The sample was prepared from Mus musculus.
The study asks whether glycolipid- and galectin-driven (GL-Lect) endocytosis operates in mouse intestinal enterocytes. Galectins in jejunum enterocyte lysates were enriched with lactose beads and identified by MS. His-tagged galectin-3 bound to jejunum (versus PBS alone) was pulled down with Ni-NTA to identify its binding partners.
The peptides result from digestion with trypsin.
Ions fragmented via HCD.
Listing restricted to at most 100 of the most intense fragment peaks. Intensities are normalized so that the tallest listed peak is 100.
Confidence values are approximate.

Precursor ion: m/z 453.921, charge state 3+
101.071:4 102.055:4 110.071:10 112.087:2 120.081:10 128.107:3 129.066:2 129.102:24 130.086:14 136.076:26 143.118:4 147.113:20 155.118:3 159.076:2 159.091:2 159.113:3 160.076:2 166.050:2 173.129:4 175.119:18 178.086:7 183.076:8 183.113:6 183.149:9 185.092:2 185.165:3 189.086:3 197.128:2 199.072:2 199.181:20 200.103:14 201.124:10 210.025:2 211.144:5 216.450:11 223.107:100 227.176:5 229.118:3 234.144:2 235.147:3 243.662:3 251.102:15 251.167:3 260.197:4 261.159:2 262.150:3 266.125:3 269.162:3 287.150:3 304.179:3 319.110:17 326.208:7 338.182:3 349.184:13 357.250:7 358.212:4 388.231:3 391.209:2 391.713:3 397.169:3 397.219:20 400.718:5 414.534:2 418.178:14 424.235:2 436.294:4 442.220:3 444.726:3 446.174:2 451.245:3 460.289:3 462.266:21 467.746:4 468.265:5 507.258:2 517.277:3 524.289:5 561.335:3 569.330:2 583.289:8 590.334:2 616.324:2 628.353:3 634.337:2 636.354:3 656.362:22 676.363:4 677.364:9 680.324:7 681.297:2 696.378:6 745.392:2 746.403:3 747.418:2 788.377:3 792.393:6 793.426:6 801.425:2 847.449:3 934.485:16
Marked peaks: [(129.102, "y1-H2O"), (147.113, "y1"), (934.485, "y8"), (200.103, "b2"), (130.086, "y1-NH3"), (183.076, "b2-NH3"), (524.289, "y9++"), (467.746, "y8++"), (260.197, "y2"), (101.071, "imm(Q)"), (102.055, "imm(E)"), (847.449, "y7"), (746.403, "y6")]
Putative IDs:
  AQIISTDENKIK - strong
Chemical formula: C58H102N16O21
Monoisotopic mass: 1358.7405 Da
Share of listed intensity explained: 18%
Bond coverage: 7 of 11
Protein match: Tudor domain-containing protein 7 (Tdrd7, Q8K1H1)
Neutral mass: 1358.741 Da
Stretches of unproven order: A1-Q2, D7-K10